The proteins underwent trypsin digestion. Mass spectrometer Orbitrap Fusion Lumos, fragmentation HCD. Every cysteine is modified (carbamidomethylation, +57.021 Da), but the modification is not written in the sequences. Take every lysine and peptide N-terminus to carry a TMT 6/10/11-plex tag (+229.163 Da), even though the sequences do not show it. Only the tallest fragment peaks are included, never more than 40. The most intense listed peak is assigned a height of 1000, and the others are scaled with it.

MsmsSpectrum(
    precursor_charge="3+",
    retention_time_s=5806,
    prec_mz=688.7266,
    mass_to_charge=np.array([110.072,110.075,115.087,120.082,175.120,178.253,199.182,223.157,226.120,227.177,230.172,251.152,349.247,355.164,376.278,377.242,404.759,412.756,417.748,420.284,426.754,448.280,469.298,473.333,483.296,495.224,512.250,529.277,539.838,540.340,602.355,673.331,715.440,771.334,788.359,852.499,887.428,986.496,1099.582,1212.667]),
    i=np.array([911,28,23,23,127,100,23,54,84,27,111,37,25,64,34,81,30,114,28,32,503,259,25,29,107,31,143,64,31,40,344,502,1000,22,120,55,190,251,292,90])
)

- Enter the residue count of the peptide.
  A total of 17 residues.

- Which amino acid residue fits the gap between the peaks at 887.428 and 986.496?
  gap=99.068; residue=valine (V); residue mass=99.068

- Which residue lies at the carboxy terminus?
  Arginine [R].

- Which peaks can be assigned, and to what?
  {"715.440": "b5", "110.072": "immonium H", "426.754": "b6 2+", "673.331": "y6", "602.355": "b4", "1099.582": "y10", "448.280": "b2", "986.496": "y9", "887.428": "y8", "512.250": "y4-NH3", "175.120": "y1", "788.359": "y7", "230.172": "intact tag", "483.296": "b7 2+", "1212.667": "y11", "226.120": "internal PQ", "377.242": "b1", "355.164": "internal PQE", "529.277": "y4", "852.499": "b6", "223.157": "internal LH-CO", "540.340": "b8 2+ iso1", "251.152": "internal LH", "420.284": "a2", "539.838": "b8 2+", "417.748": "b6-H2O 2+", "227.177": "internal IL", "349.247": "a1", "199.182": "internal IL-CO", "120.082": "immonium F", "771.334": "y7-NH3"}

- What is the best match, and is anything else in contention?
  FAPGLHILVVDGSPQER
Assignment confidence: confident
Next best: none close

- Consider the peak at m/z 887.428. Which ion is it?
  What appears at m/z 887.428 is y8, namely the last 8 residues (VDGSPQER), charge 1+.

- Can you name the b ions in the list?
  b1, b2, b4, b5, b6, b7 and b8.

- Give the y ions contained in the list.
  y1, y4, y6, y7, y8, y9, y10 and y11.

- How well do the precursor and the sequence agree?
  Calculated m/z: 688.7195; error: +10.3 ppm.